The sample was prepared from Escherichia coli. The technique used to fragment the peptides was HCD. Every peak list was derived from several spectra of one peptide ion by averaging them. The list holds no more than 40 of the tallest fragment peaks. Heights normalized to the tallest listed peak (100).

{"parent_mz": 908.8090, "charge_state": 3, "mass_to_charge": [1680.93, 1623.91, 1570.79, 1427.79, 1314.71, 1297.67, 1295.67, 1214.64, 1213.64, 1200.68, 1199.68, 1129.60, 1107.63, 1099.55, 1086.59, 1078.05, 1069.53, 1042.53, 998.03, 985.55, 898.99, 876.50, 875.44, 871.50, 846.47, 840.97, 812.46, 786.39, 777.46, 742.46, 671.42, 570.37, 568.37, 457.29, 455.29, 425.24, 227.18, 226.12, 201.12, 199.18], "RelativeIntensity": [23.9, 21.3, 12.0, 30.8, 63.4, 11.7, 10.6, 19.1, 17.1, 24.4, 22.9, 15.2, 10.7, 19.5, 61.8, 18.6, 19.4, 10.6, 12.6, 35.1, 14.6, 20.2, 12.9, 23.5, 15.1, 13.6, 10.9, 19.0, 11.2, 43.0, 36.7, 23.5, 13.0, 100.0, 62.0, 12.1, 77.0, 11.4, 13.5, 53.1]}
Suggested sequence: LLIDIC[+58.0055]GGEAGPVIDITNEATLPK[+58.0055]R
Confidence: 60%
Peak labels: 199.18: a2 | 226.12: internal-AGP | 227.18: b2 | 425.24: internal-PVID | 455.29: b4 | 568.37: b5 | 1297.67: y11-H2O